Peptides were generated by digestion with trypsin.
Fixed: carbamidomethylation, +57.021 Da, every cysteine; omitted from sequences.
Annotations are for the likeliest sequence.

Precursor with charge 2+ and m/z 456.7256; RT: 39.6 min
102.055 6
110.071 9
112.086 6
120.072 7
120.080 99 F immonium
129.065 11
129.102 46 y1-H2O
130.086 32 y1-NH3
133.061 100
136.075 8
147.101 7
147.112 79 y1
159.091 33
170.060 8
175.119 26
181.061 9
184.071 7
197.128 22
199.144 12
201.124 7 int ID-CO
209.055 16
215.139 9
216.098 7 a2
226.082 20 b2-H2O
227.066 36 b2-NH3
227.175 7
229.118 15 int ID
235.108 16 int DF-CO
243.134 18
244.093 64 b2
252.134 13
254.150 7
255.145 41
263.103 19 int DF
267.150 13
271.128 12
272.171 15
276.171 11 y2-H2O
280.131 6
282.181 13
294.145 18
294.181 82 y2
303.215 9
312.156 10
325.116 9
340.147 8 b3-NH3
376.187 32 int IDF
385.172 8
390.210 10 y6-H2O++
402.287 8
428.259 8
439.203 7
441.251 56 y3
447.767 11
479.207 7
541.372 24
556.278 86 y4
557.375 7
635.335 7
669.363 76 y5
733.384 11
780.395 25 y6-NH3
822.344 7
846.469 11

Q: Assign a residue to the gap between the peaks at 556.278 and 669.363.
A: The spacing of 113.085 matches leucine or isoleucine (L/I), whose residue mass is 113.084.

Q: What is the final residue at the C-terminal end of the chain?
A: Lysine, symbol K.

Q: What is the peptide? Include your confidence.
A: DQIDFFK 99%

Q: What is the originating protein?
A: Homocitrate dehydratase, mitochondrial (ACO2, P39533), residues 768 to 774.

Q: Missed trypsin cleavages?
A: It has none.

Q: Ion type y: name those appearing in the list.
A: y1, y2, y3, y4 and y5.